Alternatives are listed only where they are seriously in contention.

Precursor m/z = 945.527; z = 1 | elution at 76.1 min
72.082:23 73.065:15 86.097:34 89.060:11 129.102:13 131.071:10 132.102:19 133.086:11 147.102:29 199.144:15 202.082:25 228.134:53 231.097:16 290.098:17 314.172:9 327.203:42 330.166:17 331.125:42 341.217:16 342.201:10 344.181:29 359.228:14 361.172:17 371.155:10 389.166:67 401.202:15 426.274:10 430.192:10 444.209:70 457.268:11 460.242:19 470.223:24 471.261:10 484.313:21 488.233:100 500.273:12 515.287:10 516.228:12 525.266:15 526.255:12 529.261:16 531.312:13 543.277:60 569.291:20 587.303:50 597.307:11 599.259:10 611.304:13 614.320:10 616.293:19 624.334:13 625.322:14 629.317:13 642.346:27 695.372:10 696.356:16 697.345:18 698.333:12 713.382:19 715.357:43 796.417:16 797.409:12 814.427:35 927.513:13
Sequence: TELLGQATL
Certainty: 0.98
Other contenders: none close
Modified residues: none; Molecular formula: C41H72N10O15; Share of listed intensity explained: 21%; Backbone bonds with an ion: 6 of 8; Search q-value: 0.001; Taxon: Homo sapiens; Stretches of unproven order: T1-E2, G5-Q6
Fragment assignments: y1 at 132.10, b2 at 231.10, b3 at 344.18, b4 at 457.27, b6 at 642.35, b7 at 713.38, b8 at 814.43, y5-H2O at 471.26, b6-H2O at 624.33, b6-NH3 at 625.32, b7-H2O at 695.37, b7-NH3 at 696.36, b8-H2O at 796.42, b8-NH3 at 797.41, precursor-H2O at 927.51, immonium L/I at 86.10
Probable co-eluting peptide: SSDVVVQVL (1+, m/z 945.53): b3 at 290.10, y3 at 359.23, b4 at 389.17, b5 at 488.23, b6 at 587.30, b7 at 715.36

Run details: The sample analysed here came from Homo sapiens. Sample conditions: strain: HMy2.C1R transfected with HLA-B*40:02; material: B lymphoblastoid cells; extract: HLA class I-bound peptides (W6/32 immunoaffinity, acid elution). These are peptides measured without any protease digest. Fragmentation by HCD; spectra measured on Q Exactive.